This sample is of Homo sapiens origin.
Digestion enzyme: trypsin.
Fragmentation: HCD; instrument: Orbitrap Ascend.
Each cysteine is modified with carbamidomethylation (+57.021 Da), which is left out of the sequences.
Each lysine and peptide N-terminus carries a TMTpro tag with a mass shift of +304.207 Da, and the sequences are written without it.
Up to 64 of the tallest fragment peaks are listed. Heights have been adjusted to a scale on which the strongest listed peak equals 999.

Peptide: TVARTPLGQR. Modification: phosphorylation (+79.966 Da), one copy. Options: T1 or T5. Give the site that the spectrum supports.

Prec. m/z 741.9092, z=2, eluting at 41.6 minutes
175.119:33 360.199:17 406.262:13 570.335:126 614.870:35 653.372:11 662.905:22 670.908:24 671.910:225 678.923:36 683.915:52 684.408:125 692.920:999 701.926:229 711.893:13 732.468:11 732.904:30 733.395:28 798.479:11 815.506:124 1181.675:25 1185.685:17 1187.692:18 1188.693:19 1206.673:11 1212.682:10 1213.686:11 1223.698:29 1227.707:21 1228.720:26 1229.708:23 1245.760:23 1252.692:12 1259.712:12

Modified at T5: TVART[+79.9663]PLGQR. It is T5, and not T1, that fits b1 at 406.262 and b4 at 732.468.

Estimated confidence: 0.99
Fragment matches: y1 175.119, y3 360.199, b1 406.262, y5 570.335, y6-H3PO4 653.372, p-H3PO4(2+) 692.920, b4 732.468, p-H2O(2+) 732.904, p-NH3(2+) 733.395, b5-H3PO4 815.506